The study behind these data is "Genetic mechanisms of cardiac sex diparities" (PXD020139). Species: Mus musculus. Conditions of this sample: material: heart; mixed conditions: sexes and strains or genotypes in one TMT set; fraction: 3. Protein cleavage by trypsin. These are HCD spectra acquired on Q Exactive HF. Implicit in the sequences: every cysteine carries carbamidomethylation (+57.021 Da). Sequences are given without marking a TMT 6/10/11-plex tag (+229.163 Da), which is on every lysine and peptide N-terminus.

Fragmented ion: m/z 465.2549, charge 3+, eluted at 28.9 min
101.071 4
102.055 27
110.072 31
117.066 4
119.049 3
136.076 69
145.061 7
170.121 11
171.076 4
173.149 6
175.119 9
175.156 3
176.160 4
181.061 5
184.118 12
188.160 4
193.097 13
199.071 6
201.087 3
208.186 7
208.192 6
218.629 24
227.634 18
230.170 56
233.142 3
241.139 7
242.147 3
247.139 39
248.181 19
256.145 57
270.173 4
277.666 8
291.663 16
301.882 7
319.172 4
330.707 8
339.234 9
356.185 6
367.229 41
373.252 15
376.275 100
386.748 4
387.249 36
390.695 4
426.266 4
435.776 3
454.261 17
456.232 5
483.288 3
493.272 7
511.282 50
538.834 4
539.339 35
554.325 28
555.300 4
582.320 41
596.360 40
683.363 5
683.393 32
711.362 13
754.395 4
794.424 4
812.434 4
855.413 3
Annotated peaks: y1 +K 376.275; y2 +Y 539.339; y2++ 270.173; y3 +G 596.360; y4 +S 683.393; y5 +E 812.434; b1 +H 367.229; b1++ 184.118; b2 +S 454.261; b2++ 227.634; b3 +G 511.282; b3++ 256.145; b4 +A 582.320; b4++ 291.663; b5 +E 711.362; b5++ 356.185; b7 +SG 855.413; y5-H2O 794.424; b2-H2O++ 218.629; b3-H2O 493.272; b3-H2O++ 247.139; b6-H2O++ 390.695; a1 339.234; a2 426.266; a3 483.288; a4 554.325; a5 683.363; int SG-CO 117.066; int SG 145.061; int AE 201.087; immonium E 102.055; immonium H 110.072; immonium Y 136.076; cleaved tag 230.170
Match: HSGAESGYK (prob. 99%)
Modifications: only the fixed ones; Share of listed intensity explained: 79%; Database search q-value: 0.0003; From protein: Cell growth-regulating nucleolar protein (Lyar, Q08288); Organism: Mus musculus; Measured neutral mass: 1392.743 Da